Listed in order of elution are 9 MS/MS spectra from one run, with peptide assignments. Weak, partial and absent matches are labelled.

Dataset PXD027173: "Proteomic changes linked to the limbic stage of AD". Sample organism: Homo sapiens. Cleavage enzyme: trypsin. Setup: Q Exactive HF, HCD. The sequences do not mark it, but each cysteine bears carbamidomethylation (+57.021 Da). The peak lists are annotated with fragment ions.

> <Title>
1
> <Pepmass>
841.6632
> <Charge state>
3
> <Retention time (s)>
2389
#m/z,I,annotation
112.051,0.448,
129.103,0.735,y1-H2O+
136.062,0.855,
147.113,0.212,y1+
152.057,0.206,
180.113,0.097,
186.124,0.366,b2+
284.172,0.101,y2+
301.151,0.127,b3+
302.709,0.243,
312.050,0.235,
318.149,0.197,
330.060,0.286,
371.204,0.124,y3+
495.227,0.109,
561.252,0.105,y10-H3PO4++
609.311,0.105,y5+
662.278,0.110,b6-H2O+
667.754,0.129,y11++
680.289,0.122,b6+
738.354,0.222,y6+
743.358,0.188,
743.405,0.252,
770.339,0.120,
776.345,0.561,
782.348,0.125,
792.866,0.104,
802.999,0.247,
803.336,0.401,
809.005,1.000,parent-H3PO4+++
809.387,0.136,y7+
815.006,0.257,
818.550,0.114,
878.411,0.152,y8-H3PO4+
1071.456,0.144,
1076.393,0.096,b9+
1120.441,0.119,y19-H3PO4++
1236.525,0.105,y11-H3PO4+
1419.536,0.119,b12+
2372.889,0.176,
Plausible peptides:
  GKDSYET(ph)SQLDDQS(ph)AETHSHK: possible
  GKDSYETS(ph)QLDDQS(ph)AETHSHK: possible
  GKDS(ph)YETSQLDDQS(ph)AETHSHK: unlikely
These differ only in where the modification sits.
Protein's organism: Homo sapiens

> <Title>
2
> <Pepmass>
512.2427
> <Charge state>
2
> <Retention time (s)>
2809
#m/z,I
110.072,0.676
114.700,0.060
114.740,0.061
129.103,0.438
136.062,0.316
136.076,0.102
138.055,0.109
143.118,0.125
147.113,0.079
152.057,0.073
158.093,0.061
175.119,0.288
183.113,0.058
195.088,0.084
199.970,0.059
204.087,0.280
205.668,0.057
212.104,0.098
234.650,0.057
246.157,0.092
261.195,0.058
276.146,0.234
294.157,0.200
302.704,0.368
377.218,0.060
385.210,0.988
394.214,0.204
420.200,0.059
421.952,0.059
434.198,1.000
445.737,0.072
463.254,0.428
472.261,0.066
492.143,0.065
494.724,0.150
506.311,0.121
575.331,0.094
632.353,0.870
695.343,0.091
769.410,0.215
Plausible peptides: no confident match

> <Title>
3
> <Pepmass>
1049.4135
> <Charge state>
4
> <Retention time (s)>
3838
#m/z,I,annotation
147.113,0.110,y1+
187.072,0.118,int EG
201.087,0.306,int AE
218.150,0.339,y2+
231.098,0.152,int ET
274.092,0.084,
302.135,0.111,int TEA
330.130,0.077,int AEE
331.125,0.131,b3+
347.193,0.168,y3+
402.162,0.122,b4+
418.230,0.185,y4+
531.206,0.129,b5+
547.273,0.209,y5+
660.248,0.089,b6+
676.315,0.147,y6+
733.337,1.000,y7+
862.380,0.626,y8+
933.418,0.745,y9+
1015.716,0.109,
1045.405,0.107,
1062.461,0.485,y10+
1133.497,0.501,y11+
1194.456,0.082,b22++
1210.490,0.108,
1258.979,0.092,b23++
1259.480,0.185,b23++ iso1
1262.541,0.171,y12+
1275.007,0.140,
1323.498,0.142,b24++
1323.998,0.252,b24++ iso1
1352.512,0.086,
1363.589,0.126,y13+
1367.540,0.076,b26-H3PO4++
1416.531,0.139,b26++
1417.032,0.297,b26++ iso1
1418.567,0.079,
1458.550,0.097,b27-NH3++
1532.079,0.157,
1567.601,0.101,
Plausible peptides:
  SDQAEEGGSEKEGSS(ph)EKEEGEQEEGETEAEAEGEEAEAK: unlikely
  SDQAEEGGSEKEGS(ph)SEKEEGEQEEGETEAEAEGEEAEAK: unlikely
  SDQAEEGGS(ph)EKEGSSEKEEGEQEEGETEAEAEGEEAEAK: unlikely
These differ only in where the modification sits.
Protein's organism: Homo sapiens

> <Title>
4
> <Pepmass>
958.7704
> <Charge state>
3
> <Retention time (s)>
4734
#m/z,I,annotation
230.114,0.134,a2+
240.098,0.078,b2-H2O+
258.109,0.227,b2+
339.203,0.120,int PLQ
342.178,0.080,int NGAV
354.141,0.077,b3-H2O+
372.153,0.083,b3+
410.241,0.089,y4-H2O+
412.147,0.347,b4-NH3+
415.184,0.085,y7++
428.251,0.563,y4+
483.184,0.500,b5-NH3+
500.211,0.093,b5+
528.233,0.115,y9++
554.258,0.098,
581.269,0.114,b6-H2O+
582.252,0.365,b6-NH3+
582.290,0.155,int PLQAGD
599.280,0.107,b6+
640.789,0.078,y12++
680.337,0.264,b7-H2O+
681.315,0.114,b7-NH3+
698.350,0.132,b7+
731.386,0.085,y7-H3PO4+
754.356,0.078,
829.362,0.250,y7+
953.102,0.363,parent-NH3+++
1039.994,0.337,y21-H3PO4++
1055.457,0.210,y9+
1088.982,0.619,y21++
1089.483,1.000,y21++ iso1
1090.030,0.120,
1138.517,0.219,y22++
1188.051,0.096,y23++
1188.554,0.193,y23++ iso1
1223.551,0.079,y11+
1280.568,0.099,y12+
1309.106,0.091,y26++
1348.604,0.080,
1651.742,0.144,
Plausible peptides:
  QENGAVVPLQAGDGEEGPAPEPHS(ph)PPSK: probable
Error: +0.9 ppm | Share of listed intensity explained: 94% | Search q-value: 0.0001 | Protein's organism: Homo sapiens

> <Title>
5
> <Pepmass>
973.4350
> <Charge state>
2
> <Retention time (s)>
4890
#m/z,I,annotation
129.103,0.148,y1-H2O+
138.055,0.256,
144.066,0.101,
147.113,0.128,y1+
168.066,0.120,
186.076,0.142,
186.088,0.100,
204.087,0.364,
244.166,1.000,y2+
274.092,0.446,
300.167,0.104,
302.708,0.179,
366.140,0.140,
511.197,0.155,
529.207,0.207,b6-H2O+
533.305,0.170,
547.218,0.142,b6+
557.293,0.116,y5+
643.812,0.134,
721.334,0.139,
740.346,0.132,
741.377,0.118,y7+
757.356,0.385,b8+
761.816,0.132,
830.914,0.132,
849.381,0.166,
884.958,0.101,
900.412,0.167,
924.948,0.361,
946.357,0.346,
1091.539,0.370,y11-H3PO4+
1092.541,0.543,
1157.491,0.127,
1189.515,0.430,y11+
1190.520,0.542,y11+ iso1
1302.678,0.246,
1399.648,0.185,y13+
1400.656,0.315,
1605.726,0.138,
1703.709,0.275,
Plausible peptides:
  MGPSSSPIPSPS(ph)PSPTDPK: possible
  MGPSSSPIPS(ph)PSPSPTDPK: unlikely
These differ only in where the modification sits.
Protein's organism: Homo sapiens

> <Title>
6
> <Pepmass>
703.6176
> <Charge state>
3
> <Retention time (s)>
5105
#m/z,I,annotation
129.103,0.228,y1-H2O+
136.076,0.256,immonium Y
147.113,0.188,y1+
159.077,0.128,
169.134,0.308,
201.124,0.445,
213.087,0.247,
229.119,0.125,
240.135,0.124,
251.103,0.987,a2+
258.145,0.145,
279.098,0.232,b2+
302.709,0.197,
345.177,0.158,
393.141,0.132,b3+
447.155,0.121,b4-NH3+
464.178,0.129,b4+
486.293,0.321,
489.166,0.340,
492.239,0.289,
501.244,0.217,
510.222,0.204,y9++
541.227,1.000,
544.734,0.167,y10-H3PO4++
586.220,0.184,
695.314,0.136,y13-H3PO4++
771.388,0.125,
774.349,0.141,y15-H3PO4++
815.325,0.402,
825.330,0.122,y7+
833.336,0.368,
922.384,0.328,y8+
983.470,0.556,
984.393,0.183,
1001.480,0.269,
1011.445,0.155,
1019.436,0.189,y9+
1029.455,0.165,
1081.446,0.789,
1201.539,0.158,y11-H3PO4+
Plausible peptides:
  DYNASASTIS(ph)PPSSMEEDK: confident
Error: +0.8 ppm | Share of listed intensity explained: 34% | Protein's organism: Homo sapiens

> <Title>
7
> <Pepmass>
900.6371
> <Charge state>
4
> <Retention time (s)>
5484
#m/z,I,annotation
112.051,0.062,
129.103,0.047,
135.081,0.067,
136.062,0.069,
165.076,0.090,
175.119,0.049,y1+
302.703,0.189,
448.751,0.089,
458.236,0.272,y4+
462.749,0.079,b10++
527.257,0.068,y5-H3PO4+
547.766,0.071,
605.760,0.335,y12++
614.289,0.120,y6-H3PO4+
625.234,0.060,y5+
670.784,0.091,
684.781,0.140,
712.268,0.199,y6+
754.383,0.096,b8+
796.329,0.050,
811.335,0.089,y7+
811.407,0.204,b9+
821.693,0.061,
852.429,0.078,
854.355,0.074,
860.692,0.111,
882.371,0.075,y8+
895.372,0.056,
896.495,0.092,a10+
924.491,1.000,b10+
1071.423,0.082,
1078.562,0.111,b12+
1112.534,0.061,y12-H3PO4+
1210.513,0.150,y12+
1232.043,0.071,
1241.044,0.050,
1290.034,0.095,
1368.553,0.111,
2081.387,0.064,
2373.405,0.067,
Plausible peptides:
  SAGRPDAVGLPGPGGS(ph)EDTASDVSEPSGSAVSS(ph)PGER: unlikely
  SAGRPDAVGLPGPGGSEDTAS(ph)DVSEPSGSAVSS(ph)PGER: unlikely
  SAGRPDAVGLPGPGGSEDT(ph)ASDVSEPSGSAVSS(ph)PGER: unlikely
  SAGRPDAVGLPGPGGSEDTASDVS(ph)EPSGSAVSS(ph)PGER: unlikely
These differ only in where the modification sits.
Protein's organism: Homo sapiens

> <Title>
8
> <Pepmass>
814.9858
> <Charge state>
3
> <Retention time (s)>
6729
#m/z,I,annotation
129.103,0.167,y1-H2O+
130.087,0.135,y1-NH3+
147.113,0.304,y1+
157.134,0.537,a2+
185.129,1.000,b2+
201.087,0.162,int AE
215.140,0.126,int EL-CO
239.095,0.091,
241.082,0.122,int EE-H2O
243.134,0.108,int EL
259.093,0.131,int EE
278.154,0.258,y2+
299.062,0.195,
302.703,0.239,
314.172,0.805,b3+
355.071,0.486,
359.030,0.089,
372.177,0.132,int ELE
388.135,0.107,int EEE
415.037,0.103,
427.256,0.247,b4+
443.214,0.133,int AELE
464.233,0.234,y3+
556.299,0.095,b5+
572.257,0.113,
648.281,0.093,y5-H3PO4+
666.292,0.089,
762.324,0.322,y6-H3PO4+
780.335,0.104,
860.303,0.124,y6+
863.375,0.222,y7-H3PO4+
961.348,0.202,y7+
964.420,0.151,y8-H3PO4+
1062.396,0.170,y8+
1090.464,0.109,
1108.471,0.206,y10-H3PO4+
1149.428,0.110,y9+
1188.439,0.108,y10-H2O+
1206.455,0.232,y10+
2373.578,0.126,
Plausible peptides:
  IAELEEEQS(ph)QGSTTNS(ph)DWMK: likely
  IAELEEEQS(ph)QGSTT(ph)NSDWMK: unlikely
These differ only in where the modification sits.
Protein's organism: Homo sapiens

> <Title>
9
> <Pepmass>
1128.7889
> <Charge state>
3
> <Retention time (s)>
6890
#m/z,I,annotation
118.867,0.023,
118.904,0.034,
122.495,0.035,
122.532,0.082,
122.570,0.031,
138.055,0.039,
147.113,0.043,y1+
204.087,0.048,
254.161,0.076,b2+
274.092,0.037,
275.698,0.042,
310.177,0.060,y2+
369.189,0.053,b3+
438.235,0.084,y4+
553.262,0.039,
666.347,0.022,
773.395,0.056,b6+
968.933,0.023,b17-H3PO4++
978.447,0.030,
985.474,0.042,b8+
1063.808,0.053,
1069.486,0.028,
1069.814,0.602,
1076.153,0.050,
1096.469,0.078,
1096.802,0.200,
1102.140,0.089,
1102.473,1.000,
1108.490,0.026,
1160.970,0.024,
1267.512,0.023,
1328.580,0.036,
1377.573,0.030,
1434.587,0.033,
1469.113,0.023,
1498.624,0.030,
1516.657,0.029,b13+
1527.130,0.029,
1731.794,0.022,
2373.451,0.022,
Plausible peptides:
  RPDIQYPDATDEDITS(ph)HMES(ph)EELNGAYK: possible
  RPDIQYPDATDEDIT(ph)SHMES(ph)EELNGAYK: unlikely
  RPDIQYPDAT(ph)DEDITSHMES(ph)EELNGAYK: unlikely
These differ only in where the modification sits.
Protein's organism: Homo sapiens